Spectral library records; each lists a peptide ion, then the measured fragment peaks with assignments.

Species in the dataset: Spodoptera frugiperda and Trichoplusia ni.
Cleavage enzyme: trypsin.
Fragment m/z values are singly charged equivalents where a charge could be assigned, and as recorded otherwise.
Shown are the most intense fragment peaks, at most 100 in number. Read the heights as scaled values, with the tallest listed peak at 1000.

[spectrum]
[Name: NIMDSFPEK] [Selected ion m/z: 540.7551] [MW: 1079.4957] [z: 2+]
| Ion m/z | rel_int | Ion |
| :--- | :--- | :--- |
| 110.07 | 24 |  |
| 120.08 | 75 | Imm-F |
| 129.10 | 34 | y_1-H2O |
| 130.09 | 23 | y_1-NH3 |
| 136.08 | 22 |  |
| 138.06 | 15 |  |
| 141.10 | 18 |  |
| 147.11 | 45 | y_1 |
| 155.12 | 31 |  |
| 158.09 | 26 |  |
| 159.10 | 15 |  |
| 175.12 | 101 |  |
| 183.11 | 32 |  |
| 185.13 | 15 |  |
| 187.14 | 26 |  |
| 190.10 | 14 |  |
| 200.14 | 149 | a_2 |
| 201.12 | 12 |  |
| 215.14 | 15 |  |
| 219.08 | 18 |  |
| 227.10 | 27 |  |
| 228.13 | 19 | b_2 |
| 231.11 | 17 |  |
| 244.17 | 53 |  |
| 246.13 | 19 |  |
| 262.14 | 14 |  |
| 302.15 | 10 |  |
| 305.16 | 91 |  |
| 322.19 | 39 |  |
| 373.21 | 101 | y_3 |
| 388.20 | 18 |  |
| 448.23 | 22 |  |
| 449.24 | 100 |  |
| 459.23 | 53 |  |
| 476.26 | 1000 |  |
| 523.23 | 12 |  |
| 525.24 | 15 |  |
| 607.31 | 15 | y_5 |
| 722.34 | 15 | y_6 |
| 853.37 | 29 | y_7 |
Posterior probability: 0.99